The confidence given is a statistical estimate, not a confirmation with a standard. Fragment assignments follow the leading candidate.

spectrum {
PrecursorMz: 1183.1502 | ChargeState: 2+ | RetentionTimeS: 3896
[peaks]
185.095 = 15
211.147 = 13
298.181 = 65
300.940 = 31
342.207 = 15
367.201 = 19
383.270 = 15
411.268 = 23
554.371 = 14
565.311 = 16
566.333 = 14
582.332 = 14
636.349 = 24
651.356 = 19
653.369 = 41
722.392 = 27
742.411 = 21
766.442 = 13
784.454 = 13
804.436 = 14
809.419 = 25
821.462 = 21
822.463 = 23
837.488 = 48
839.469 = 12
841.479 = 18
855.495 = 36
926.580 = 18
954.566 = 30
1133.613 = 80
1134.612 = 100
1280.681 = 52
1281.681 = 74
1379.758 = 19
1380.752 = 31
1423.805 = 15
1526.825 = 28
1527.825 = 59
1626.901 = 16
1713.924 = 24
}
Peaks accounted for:
m/z 1134.612: y(11)+i
m/z 1133.613: y(11)
m/z 1281.681: y(12)+i
m/z 298.181: b(3)
m/z 1280.681: y(12)
m/z 653.369: b(7)
m/z 1380.752: y(13)+i
m/z 1526.825: y(14)
m/z 722.392: y(7)
m/z 809.419: y(8)
m/z 636.349: b(7)-17
m/z 411.268: b(4)
m/z 822.463: b(9)-18+i
m/z 821.462: b(9)-18
m/z 367.201: y(3)
m/z 1379.758: y(13)
m/z 651.356: y(6)
m/z 565.311: b(6)-17
m/z 383.270: a(4)
m/z 185.095: b(2)
m/z 804.436: y(15)-18(2+)
m/z 582.332: b(6)
m/z 211.147: PL internal
m/z 839.469: b(9)
Match: SPLLGNASVFVFPNLSAGNIGYK
Probability: 0.99
Not ruled out: -
Mods: none | Chemical formula: C110H169N27O31 | Error: +16.1 ppm | Intensity explained: 67% | Bonds covered: 13 of 22 | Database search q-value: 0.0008 | Organism: Brochothrix thermosphacta | Observed mass: 2364.286 Da | Peptide ends: one end was not made by the enzyme | Order not shown by the fragments: S1-P2, G5-N6, S8-V9, P13-L15, G18-I20, G21-K23

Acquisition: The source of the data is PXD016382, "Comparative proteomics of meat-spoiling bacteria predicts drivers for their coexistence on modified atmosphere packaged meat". Experimental condition: material: bacterial cells; medium: meat simulation medium; time: exponential growth phase. Proteolysis: trypsin. The instrument in this experiment was Q Exactive HF-X; ions were fragmented by HCD.